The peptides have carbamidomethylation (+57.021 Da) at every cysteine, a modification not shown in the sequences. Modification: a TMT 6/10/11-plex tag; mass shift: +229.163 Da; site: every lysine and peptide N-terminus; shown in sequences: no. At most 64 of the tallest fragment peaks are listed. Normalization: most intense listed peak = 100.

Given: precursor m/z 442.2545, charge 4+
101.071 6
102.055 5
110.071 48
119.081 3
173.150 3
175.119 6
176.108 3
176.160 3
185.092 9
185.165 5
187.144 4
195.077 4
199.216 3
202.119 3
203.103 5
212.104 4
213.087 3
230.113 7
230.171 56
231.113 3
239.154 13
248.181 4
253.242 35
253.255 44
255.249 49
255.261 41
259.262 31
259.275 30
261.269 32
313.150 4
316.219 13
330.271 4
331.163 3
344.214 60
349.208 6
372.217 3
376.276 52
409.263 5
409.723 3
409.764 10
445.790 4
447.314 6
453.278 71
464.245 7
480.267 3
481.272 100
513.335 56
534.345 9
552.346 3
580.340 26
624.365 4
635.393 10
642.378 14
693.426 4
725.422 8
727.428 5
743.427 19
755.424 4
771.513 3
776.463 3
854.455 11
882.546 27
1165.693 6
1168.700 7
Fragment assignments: 376.276 y1 +K, 513.335 y2 +H, 642.378 y3 +E, 743.427 y4 +T, 372.217 y4++, 344.214 b1 +N, 481.272 b2 +H, 580.340 b3 +V, 693.426 b4 +I, 464.245 b10+++, 624.365 y3-H2O, 725.422 y4-H2O, 854.455 y5-NH3, 776.463 b5-H2O, 316.219 a1, 453.278 a2, 552.346 a3, 185.092 int TT-H2O, 202.119 int TQ-CO, 203.103 int TT, 212.104 int TQ-H2O, 230.113 int TQ, 313.150 int TTQ-H2O, 331.163 int TTQ, 101.071 Q immonium, 102.055 E immonium, 110.071 H immonium, 230.171 cleaved tag
Interpretation: NHVITTQTEHK (99%)
Molecular formula: C71[13C]8H130N20[15N]2O23; Calculated mass: 1764.9888 Da; Share of listed intensity explained: 58%; Cleavages seen: 8 of 10; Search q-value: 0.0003; Protein: Cysteine desulfurase (MGAL_10B085461, A0A8B6GZT3); Residues: 149-159; Protein's organism: Mytilus galloprovincialis; Measured neutral mass: 1764.989 Da; Residues the ladder does not order: T5-Q7

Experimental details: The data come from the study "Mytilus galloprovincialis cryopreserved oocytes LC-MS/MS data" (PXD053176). Organism of origin: Mytilus galloprovincialis. Experimental condition: material: oocytes; multiplexed conditions: seawater control, DMSO 1.5 M, ethylene glycol 1.5 M, each cryoprotectant with flash freezing or monitored slow freezing; fraction: 4. For digestion, trypsin was used. Analysis was carried out on LTQ Orbitrap Elite.